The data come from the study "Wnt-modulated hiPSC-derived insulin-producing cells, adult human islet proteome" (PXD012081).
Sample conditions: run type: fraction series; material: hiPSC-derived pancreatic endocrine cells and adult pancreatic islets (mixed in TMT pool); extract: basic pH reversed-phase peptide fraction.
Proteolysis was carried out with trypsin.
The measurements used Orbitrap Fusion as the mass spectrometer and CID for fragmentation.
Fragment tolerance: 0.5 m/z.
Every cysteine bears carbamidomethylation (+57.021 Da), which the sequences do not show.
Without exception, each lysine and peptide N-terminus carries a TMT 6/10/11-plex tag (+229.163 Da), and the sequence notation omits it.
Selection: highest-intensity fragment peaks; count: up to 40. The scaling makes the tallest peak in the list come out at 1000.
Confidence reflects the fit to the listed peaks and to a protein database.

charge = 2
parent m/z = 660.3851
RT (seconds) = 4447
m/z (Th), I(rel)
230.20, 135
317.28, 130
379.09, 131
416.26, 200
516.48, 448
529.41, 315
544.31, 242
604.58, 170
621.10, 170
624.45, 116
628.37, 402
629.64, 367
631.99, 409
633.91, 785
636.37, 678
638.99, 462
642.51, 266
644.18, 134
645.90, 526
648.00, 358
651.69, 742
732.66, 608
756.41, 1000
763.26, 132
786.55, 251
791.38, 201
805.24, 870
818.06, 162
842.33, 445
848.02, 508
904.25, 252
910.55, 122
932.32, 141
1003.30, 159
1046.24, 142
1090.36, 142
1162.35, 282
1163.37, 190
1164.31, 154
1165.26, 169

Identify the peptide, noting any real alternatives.
SVLQFQNVR 99%

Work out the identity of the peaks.
516.48	y4
791.38	y6
904.25	y7
317.28	b1
416.26	b2
529.41	b3
932.32	b6
786.55	b5-H2O
651.69	precursor-H2O++

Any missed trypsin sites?
Count: 0.

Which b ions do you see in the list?
b1, b2, b3 and b6.

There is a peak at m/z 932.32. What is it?
The ion observed at m/z 932.32 is b6. It represents the first 6 residues (SVLQFQ), charge 1+.

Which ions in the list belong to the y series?
y4, y6 and y7.